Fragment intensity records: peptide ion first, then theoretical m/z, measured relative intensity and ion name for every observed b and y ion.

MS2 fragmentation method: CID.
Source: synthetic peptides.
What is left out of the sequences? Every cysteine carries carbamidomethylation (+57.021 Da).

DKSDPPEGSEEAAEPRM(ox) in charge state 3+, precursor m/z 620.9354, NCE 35
#1 210.107	1 y3++
#2 223.598	1 b4++
#3 244.129	1 b2
#4 272.124	1 b5++
#5 274.628	1 y4++
#6 310.147	1 y5++
#7 320.650	1 b6++
#8 322.154	1 y2
#9 331.161	2 b3
#10 345.666	2 y6++
#11 385.172	1 b7++
#12 410.187	2 y7++
#13 413.682	1 b8++
#14 419.207	76 y3
#15 446.188	22 b4
#16 457.199	2 b9++
#17 474.708	1 y8++
#18 518.224	1 y9++
#19 521.720	5 b10++
#20 543.241	3 b5
#21 546.735	3 y10++
#22 548.250	35 y4
#23 586.241	17 b11++
#24 611.256	1 y11++
#25 640.294	1 b6
#26 657.278	38 b13++
#27 659.783	3 y12++
#28 690.324	18 y6
#29 708.309	40 y13++
#30 721.799	100 b14++
#31 765.822	1 y14++
#32 769.336	6 b7
#33 770.326	3 b15++
#34 809.339	3 y15++
#35 819.367	8 y7
#36 826.358	2 b8
#37 848.376	8 b16++
#38 873.386	1 y16++
#39 913.390	4 b9
#40 948.409	1 y8
#41 1035.441	1 y9
#42 1042.432	4 b10
#43 1092.463	1 y10
#44 1171.475	2 b11
#45 1221.505	1 y11
#46 1242.512	1 b12
#47 1313.549	1 b13
#48 1415.611	1 y13
#49 1442.592	1 b14

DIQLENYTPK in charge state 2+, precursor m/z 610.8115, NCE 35
#1 229.118	12 b2
#2 244.166	25 y2
#3 345.213	43 y3
#4 357.177	31 b3
#5 376.185	1 y6++
#6 432.727	1 y7++
#7 470.261	20 b4
#8 496.756	100 y8++
#9 508.277	9 y4
#10 553.298	3 y9++
#11 599.304	13 b5
#12 622.320	25 y5
#13 713.346	5 b6
#14 751.362	52 y6
#15 864.446	69 y7
#16 876.410	38 b7
#17 977.457	39 b8
#18 992.505	35 y8
#19 1074.510	1 b9

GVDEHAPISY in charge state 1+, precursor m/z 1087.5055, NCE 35
#1 382.197	2 y3
#2 401.167	1 b4
#3 479.250	6 y4
#4 538.226	11 b5
#5 550.287	5 y5
#6 609.263	100 b6
#7 687.346	6 y6
#8 706.315	2 b7
#9 816.389	9 y7
#10 819.400	20 b8
#11 906.432	17 b9
#12 931.416	4 y8

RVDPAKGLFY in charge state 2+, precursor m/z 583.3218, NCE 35
#1 182.081	2 y1
#2 256.177	3 b2
#3 270.150	1 b5++
#4 314.179	1 y5++
#5 329.150	24 y2
#6 334.198	1 b6++
#7 349.697	1 y6++
#8 362.709	2 b7++
#9 371.204	100 b3
#10 419.251	7 b8++
#11 442.234	5 y3
#12 468.257	3 b4
#13 492.785	31 b9++
#14 499.255	2 y4
#15 505.271	1 y9++
#16 539.294	24 b5
#17 627.350	5 y5
#18 667.389	26 b6
#19 698.387	1 y6
#20 724.410	4 b7
#21 795.440	63 y7
#22 837.494	27 b8
#23 910.467	1 y8
#24 984.562	2 b9
#25 1009.535	1 y9

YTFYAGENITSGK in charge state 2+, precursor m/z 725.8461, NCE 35
#1 265.118	7 b2
#2 291.166	6 y3
#3 310.174	2 y6++
#4 392.214	16 y4
#5 403.206	2 y8++
#6 412.187	14 b3
#7 505.298	7 y5
#8 520.256	16 y10++
#9 575.250	35 b4
#10 593.791	42 y11++
#11 619.341	31 y6
#12 644.314	23 y12++
#13 646.287	33 b5
#14 703.309	52 b6
#15 748.384	8 y7
#16 805.405	100 y8
#17 832.351	11 b7
#18 876.442	82 y9
#19 946.394	5 b8
#20 1039.505	40 y10
#21 1059.478	46 b9
#22 1160.526	3 b10
#23 1186.574	35 y11
#24 1247.558	3 b11
#25 1287.622	6 y12
#26 1304.579	10 b12

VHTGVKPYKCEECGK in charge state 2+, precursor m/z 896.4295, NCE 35
#1 338.182	6 b3
#2 360.214	1 b7++
#3 364.165	12 y3
#4 395.204	3 b4
#5 493.208	6 y4
#6 494.272	23 b5
#7 505.793	1 b9++
#8 585.808	2 b10++
#9 622.250	16 y5
#10 622.367	16 b6
#11 649.797	1 y10++
#12 650.329	1 b11++
#13 699.331	1 y11++
#14 714.851	2 b12++
#15 719.420	2 b7
#16 727.842	2 y12++
#17 778.366	48 y13++
#18 782.281	20 y6
#19 794.866	8 b13++
#20 823.377	16 b14++
#21 846.895	19 y14++
#22 882.483	5 b8
#23 910.376	5 y7
#24 1010.578	10 b9
#25 1073.439	2 y8
#26 1170.492	100 y9
#27 1170.609	100 b10
#28 1298.587	27 y10
#29 1299.651	24 b11
#30 1397.655	4 y11
#31 1428.694	17 b12
#32 1454.677	15 y12
#33 1555.724	14 y13
#34 1588.725	1 b13
#35 1645.746	1 b14

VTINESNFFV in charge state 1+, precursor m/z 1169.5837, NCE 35
#1 412.223	2 y3
#2 428.250	1 b4
#3 557.293	6 b5
#4 613.298	2 y5
#5 644.325	10 b6
#6 742.341	8 y6
#7 758.368	12 b7
#8 856.384	15 y7
#9 905.436	70 b8
#10 969.468	9 y8
#11 1052.505	100 b9
#12 1070.515	3 y9

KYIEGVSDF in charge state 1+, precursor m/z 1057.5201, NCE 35
#1 368.145	2 y3
#2 405.250	7 b3
#3 467.214	1 y4
#4 524.235	2 y5
#5 534.292	24 b4
#6 591.314	6 b5
#7 653.278	10 y6
#8 690.382	68 b6
#9 766.362	10 y7
#10 777.414	21 b7
#11 892.441	100 b8
#12 929.425	7 y8

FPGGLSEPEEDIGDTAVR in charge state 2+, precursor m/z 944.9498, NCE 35
#1 274.187	1 y2
#2 302.150	1 b3
#3 345.224	1 y3
#4 359.171	1 b4
#5 446.272	11 y4
#6 472.255	6 b5
#7 488.241	2 y9++
#8 559.287	2 b6
#9 561.299	3 y5
#10 601.288	5 y11++
#11 618.321	12 y6
#12 665.810	3 y12++
#13 688.330	16 b7
#14 709.326	3 y13++
#15 731.405	23 y7
#16 785.383	4 b8
#17 794.378	6 y15++
#18 822.889	5 y16++
#19 846.432	10 y8
#20 871.416	20 y17++
#21 914.425	16 b9
#22 975.474	6 y9
#23 1043.468	2 b10
#24 1104.517	6 y10
#25 1158.495	12 b11
#26 1201.570	100 y11
#27 1271.579	4 b12
#28 1328.600	1 b13
#29 1330.612	11 y12
#30 1417.644	26 y13
#31 1443.627	8 b14
#32 1530.728	3 y14
#33 1544.675	1 b15
#34 1587.750	1 y15
#35 1644.771	6 y16
#36 1714.781	2 b17
#37 1741.824	1 y17

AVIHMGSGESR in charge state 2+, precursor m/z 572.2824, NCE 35
#1 171.113	2 b2
#2 175.119	1 y1
#3 262.151	28 y2
#4 268.127	1 y5++
#5 276.652	1 b5++
#6 284.197	2 b3
#7 305.163	1 b6++
#8 348.679	1 b7++
#9 362.158	1 y7++
#10 377.189	1 b8++
#11 391.194	1 y3
#12 421.256	27 b4
#13 430.688	100 y8++
#14 448.215	7 y4
#15 485.227	1 b10++
#16 487.230	73 y9++
#17 535.247	9 y5
#18 536.764	7 y10++
#19 552.296	49 b5
#20 592.269	86 y6
#21 609.318	5 b6
#22 696.350	4 b7
#23 723.309	100 y7
#24 753.371	1 b8
#25 860.368	44 y8
#26 882.414	27 b9
#27 969.446	1 b10
#28 973.452	10 y9
#29 1072.520	1 y10

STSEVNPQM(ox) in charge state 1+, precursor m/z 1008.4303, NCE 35
#1 294.112	1 y2
#2 391.165	100 y3
#3 405.162	1 b4
#4 504.230	1 b5
#5 505.208	35 y4
#6 604.276	5 y5
#7 618.273	4 b6
#8 715.326	3 b7
#9 733.319	2 y6
#10 820.351	9 y7
#11 843.384	17 b8
#12 921.398	1 y8

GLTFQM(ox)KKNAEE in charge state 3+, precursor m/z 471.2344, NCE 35
#1 148.060	8 y1
#2 171.113	8 b2
#3 272.160	3 b3
#4 277.103	1 y2
#5 295.643	1 y5++
#6 348.140	1 y3
#7 359.690	1 y6++
#8 411.713	1 b7++
#9 419.229	1 b4
#10 433.208	1 y7++
#11 462.183	1 y4
#12 475.760	1 b8++
#13 497.237	5 y8++
#14 532.781	1 b9++
#15 568.300	1 b10++
#16 570.771	22 y9++
#17 590.278	1 y5
#18 621.295	100 y10++
#19 632.821	26 b11++
#20 677.837	1 y11++
#21 694.323	1 b6
#22 718.373	1 y6
#23 865.408	1 y7
#24 993.467	1 y8
#25 1064.556	1 b9
#26 1140.535	1 y9

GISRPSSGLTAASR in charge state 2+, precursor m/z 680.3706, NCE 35
#1 258.145	3 b3
#2 262.151	2 y2
#3 333.188	3 y3
#4 338.193	1 y7++
#5 343.185	1 b7++
#6 371.696	1 b8++
#7 381.709	1 y8++
#8 404.225	4 y4
#9 414.246	23 b4
#10 425.225	1 y9++
#11 428.238	2 b9++
#12 473.751	7 y10++
#13 478.762	3 b10++
#14 505.273	9 y5
#15 511.299	1 b5
#16 514.280	3 b11++
#17 549.799	3 b12++
#18 551.802	4 y11++
#19 593.315	3 b13++
#20 595.318	4 y12++
#21 598.331	3 b6
#22 618.357	3 y6
#23 651.860	7 y13++
#24 675.378	6 y7
#25 685.363	2 b7
#26 742.384	4 b8
#27 762.410	7 y8
#28 849.442	7 y9
#29 855.468	8 b9
#30 946.495	100 y10
#31 956.516	9 b10
#32 1027.553	9 b11
#33 1098.590	17 b12
#34 1102.596	1 y11
#35 1185.622	14 b13
#36 1189.628	1 y12
#37 1302.712	1 y13

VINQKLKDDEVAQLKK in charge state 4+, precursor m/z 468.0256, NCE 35
#1 138.108	1 y2++
#2 147.113	1 y1
#3 194.650	1 y3++
#4 213.160	3 b2
#5 229.490	1 y6+++
#6 258.679	1 y4++
#7 272.504	1 y7+++
#8 275.208	1 y2
#9 275.517	1 b7+++
#10 292.182	1 b5++
#11 294.197	2 y5++
#12 327.203	1 b3
#13 343.732	2 y6++
#14 348.724	1 b6++
#15 352.201	1 b9+++
#16 388.292	2 y3
#17 391.887	1 y10+++
#18 395.215	1 b10+++
#19 408.253	1 y7++
#20 428.238	1 b11+++
#21 429.582	1 y11+++
#22 455.261	1 b4
#23 470.285	1 b8++
#24 472.280	1 y12+++
#25 514.966	1 y13+++
#26 516.350	4 y4
#27 523.280	1 y9++
#28 527.798	1 b9++
#29 532.298	1 b14+++
#30 552.981	100 y14+++
#31 583.356	1 b5
#32 587.327	7 y10++
#33 587.388	7 y5
#34 590.676	34 y15+++
#35 592.320	5 b10++
#36 641.854	5 b11++
#37 643.869	2 y11++
#38 677.372	1 b12++
#39 686.456	1 y6
#40 696.440	1 b6
#41 707.917	3 y12++
#42 741.402	1 b13++
#43 771.946	1 y13++
#44 797.944	1 b14++
#45 815.499	1 y7
#46 824.535	1 b7
#47 930.525	1 y8
#48 939.562	1 b8
#49 1045.552	1 y9
#50 1054.589	1 b9
#51 1183.632	1 b10
#52 1282.700	1 b11